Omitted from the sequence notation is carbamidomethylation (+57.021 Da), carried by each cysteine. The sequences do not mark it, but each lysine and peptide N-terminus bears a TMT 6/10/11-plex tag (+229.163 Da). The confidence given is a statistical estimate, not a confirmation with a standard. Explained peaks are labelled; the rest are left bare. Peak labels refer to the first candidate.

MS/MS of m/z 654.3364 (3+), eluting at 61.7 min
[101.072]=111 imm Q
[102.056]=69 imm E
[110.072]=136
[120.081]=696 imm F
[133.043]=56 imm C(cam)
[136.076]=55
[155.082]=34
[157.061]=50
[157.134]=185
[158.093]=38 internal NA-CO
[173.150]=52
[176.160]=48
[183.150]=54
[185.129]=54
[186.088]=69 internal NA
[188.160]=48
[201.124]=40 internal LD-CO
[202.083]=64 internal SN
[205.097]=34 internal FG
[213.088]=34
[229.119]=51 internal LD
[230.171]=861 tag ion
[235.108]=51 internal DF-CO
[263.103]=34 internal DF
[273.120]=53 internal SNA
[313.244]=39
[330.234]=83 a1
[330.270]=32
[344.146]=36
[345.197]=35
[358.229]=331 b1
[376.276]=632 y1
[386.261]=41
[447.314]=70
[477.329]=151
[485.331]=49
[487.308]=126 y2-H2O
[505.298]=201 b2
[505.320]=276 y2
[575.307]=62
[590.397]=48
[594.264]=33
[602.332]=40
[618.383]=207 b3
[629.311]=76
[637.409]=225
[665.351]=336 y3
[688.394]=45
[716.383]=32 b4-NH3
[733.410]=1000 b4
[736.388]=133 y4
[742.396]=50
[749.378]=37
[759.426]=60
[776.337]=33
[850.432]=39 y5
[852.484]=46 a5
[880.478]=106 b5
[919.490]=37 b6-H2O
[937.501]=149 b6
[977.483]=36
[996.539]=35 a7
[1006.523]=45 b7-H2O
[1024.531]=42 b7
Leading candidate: QFLDFGSSNACEK
Certainty: almost certain
Calculated monoisotopic mass: 1959.9766 Da
Precursor mass error: +5.5 ppm
Explained intensity: 76%
Bond coverage: 12 of 12
Taxon: Mus musculus

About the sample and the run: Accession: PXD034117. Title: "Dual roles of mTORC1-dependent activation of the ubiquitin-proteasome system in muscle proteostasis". Species sampled: Mus musculus. Conditions of this sample: material: skeletal muscle. The proteins were cleaved with trypsin. The mass spectrometer was Q Exactive HF.